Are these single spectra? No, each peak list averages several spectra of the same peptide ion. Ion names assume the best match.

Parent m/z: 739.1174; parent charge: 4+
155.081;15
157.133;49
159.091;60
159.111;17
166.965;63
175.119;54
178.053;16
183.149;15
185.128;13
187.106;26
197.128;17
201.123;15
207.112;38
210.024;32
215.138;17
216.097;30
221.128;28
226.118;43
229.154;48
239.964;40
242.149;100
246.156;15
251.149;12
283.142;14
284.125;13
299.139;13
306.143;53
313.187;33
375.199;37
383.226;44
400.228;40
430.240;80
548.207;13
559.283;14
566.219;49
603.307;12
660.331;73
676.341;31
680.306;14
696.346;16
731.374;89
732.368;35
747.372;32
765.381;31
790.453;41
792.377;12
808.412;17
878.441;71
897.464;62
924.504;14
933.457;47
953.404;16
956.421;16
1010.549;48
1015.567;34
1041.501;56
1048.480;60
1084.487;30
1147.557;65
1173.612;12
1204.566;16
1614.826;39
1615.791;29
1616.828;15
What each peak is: 159.091 = imm(W), 175.119 = y1, 242.149 = b2, 306.143 = internal-AYA, 313.187 = b3, 400.228 = y3, 566.219 = internal-PESHD, 676.341 = y5, 747.372 = y6, 765.381 = y19+++, 808.412 = y13++, 933.457 = y7, 1048.480 = y8, 1147.557 = y9, 1204.566 = b21-NH3++, 1615.791 = y13
Proposed sequence: LQAYALPESHDIPQN(+0.98)KVDWAFEPQR 90%
Modifications: deamidation on N15 | Molecular formula: C134H197N35O41 | Calculated mass: 2952.4406 Da | Source protein: Enterobactin synthase component B (entB, P0ADI4) | Order not fixed by the main ion series: L1-Q2, Y4-L6, P7-I12, P13-K16, F21-E22, P23-Q24

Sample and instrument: The sample comes from Escherichia coli. How were the ions fragmented? By HCD.